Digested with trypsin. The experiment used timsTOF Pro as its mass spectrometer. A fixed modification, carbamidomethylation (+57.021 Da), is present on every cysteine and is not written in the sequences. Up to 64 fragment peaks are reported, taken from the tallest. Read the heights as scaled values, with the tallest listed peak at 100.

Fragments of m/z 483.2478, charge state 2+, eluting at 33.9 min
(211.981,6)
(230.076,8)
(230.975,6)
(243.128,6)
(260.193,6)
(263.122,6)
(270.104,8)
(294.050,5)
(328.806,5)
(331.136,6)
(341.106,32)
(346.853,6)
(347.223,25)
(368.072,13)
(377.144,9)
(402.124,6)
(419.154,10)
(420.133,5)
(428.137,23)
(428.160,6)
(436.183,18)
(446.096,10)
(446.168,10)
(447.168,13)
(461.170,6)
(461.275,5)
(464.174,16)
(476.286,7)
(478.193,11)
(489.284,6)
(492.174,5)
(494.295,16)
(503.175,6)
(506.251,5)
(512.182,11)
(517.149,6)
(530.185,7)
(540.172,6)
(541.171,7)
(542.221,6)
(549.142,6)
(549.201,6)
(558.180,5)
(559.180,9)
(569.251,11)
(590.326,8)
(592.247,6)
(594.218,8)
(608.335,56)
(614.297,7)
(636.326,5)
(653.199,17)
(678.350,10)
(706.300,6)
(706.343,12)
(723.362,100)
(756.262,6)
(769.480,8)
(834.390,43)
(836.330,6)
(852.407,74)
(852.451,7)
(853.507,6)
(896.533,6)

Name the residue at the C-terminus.
That is lysine (K).

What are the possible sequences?
IEDNFSLK
Confidence: very high, 99%

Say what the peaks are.
y6 = 723.36 | y7 = 852.41 | y5 = 608.34 | y7-H2O = 834.39 | y3 = 347.22 | int DNFS = 464.17 | y4 = 494.30 | y6-NH3 = 706.34 | int DNF = 377.14 | int DN = 230.08 | y5-H2O = 590.33 | y4-H2O = 476.29 | b2 = 243.13 | b6 = 706.30 | y2 = 260.19

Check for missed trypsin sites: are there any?
Missed cleavages: none.

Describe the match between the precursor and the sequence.
m/z (calc) = 483.2506; error = -5.7 ppm.

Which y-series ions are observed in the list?
y2, y3, y4, y5, y6 and y7.